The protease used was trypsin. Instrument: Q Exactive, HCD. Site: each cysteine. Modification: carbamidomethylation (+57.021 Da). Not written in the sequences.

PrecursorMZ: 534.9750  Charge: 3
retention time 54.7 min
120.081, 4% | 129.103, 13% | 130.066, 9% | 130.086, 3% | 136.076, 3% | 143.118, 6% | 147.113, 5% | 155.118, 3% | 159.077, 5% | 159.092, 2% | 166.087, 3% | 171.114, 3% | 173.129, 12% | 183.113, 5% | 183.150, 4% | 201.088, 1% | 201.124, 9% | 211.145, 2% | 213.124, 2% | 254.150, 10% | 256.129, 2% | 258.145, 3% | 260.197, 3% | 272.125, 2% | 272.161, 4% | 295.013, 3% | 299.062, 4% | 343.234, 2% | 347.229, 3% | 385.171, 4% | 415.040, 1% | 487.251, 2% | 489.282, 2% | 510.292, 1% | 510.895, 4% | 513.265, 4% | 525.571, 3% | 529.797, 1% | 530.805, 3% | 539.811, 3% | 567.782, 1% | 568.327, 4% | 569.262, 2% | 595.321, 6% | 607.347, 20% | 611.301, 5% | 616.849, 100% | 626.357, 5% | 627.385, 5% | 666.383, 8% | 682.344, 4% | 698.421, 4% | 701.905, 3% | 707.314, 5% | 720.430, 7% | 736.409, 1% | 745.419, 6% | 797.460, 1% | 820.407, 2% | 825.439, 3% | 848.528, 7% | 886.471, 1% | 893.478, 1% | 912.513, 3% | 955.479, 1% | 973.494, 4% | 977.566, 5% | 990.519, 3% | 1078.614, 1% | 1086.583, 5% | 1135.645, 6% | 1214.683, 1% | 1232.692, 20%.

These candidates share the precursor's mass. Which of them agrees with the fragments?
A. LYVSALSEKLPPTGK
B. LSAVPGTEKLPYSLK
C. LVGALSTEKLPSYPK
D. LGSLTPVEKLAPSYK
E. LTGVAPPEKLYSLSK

Answer: B
A count of matched b and y ions gives 2 for A, 21 for B, 2 for C, 6 for D and 7 for E.

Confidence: 0.99
Fragment assignments: 129.103 y(1)-H2O | 130.086 y(1)-NH3 | 136.076 imm Y | 143.118 int(AV-CO) | 147.113 y(1) | 159.077 int(SA) | 171.114 int(AV) | 173.129 a(2) | 183.113 b(2)-H2O | 183.150 int(LP-CO) | 201.124 b(2) | 211.145 int(LP) | 254.150 b(3)-H2O | 256.129 int(PGT) | 258.145 int(EK) | 260.197 y(2) | 272.161 b(3) | 347.229 y(3) | 385.171 int(PGTE) | 489.282 y(8)++ | 510.292 y(4) | 513.265 int(PGTEK) | 530.805 y(9)-H2O++ | 539.811 y(9)++ | 568.327 y(10)++ | 607.347 y(5) | 616.849 y(11)++ | 626.357 b(7) | 666.383 y(12)++ | 701.905 y(13)++ | 720.430 y(6) | 736.409 y(14)-H2O++ | 745.419 y(14)++ | 848.528 y(7) | 977.566 y(8) | 1078.614 y(9) | 1135.645 y(10) | 1214.683 y(11)-H2O | 1232.692 y(11)